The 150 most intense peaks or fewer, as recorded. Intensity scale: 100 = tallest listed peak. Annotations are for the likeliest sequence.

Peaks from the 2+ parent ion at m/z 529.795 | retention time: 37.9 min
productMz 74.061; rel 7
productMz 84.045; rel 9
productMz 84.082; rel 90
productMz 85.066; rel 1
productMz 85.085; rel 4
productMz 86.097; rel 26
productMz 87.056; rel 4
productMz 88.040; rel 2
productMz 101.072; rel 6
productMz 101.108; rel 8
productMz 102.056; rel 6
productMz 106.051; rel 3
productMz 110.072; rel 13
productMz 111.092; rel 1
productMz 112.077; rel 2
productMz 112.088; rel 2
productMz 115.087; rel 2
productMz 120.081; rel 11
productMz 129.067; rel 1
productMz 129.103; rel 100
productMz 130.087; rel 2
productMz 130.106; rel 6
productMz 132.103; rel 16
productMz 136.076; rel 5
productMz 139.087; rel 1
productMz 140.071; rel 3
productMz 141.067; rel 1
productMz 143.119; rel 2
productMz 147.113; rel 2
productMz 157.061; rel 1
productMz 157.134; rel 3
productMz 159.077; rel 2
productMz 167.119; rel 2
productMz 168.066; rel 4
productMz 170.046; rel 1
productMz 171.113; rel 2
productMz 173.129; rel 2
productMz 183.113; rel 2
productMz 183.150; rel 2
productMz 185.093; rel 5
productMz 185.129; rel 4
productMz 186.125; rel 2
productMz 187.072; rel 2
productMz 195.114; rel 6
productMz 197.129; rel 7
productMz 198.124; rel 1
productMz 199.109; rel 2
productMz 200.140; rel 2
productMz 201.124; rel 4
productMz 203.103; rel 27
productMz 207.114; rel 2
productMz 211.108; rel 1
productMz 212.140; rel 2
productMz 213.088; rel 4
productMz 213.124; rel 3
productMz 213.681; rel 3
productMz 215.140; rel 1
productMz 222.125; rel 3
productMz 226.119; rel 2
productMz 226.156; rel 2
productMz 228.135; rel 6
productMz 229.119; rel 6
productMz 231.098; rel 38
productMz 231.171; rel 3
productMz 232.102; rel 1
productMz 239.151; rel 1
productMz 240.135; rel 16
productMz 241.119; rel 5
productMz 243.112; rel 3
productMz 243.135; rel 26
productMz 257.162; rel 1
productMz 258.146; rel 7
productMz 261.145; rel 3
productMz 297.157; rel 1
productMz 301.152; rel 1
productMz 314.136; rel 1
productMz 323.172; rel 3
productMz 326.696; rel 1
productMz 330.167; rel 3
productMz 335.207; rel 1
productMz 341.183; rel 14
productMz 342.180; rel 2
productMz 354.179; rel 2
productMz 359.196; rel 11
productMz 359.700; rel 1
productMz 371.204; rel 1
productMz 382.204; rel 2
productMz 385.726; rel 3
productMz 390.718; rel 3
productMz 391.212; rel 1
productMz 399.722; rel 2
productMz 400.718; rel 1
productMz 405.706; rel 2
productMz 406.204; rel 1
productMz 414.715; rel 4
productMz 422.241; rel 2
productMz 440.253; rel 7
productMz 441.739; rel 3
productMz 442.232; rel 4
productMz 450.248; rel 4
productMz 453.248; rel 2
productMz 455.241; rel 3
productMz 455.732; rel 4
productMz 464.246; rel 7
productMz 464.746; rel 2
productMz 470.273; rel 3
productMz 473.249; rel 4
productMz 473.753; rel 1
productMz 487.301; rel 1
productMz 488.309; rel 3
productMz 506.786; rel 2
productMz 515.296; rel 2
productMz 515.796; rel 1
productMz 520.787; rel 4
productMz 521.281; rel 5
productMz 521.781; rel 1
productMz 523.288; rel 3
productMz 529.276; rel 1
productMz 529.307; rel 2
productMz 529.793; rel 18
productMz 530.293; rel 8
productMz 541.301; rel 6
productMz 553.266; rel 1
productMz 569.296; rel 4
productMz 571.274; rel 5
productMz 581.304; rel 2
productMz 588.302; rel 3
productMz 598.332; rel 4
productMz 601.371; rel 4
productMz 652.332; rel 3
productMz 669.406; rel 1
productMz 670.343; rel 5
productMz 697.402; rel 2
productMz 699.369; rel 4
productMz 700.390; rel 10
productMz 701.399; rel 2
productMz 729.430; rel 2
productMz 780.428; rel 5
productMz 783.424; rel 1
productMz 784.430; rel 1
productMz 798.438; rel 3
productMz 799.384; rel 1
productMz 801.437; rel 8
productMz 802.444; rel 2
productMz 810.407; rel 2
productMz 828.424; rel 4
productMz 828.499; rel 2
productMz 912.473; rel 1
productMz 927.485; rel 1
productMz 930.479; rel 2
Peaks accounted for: y1 = 132.103, y2 = 261.145, y4 = 488.309, y6 = 700.390, y7 = 801.437, y8 = 930.479, b2 = 258.146, b3 = 359.196, b5 = 571.274, b6 = 699.369, b7 = 798.438, b7^2+ = 399.722, b8 = 927.485, b8^2+ = 464.246, y2-H2O = 243.135, y7-H2O = 783.424, y8-H2O = 912.473, b2-H2O = 240.135, b2-NH3 = 241.119, b3-H2O = 341.183, b5-H2O = 553.266, b7-H2O = 780.428, b7-H2O^2+ = 390.718, b7-NH3^2+ = 391.212, b8-H2O^2+ = 455.241, b8-NH3^2+ = 455.732, a1 = 101.108, prec-H2O^2+ = 520.787, prec-NH3^2+ = 521.281, prec^2+ = 529.793, internal TPD = 314.136, internal PDKV = 440.253, internal TPDK = 442.232, internal PDKVE = 569.296, imm(T) = 74.061, imm(E-H2O) = 84.045, imm(K-NH3) = 84.082, imm(L/I) = 86.097, imm(D) = 88.040, imm(E) = 102.056, imm(K-NH3) M+1 = 85.085, b8^2+ M+1 = 464.746, prec-NH3^2+ M+1 = 521.781, prec^2+ M+1 = 530.293, y6 M+1 = 701.399, y7-H2O M+1 = 784.430, y7 M+1 = 802.444
Rank 1: KETPDKVEL
Probability: 0.99
Close rivals: n/a
Formula: C46H79N11O17 | Theoretical neutral mass: 1057.5655 Da | Explained intensity: 46% | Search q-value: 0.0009 | Measured neutral mass: 1057.575 Da | Order not fixed by the main ion series: P4-D5

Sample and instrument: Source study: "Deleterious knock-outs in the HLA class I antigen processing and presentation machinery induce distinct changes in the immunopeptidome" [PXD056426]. The specimen is from Homo sapiens. Enzyme: none (no digestion step). Acquisition: HCD on Q Exactive HF.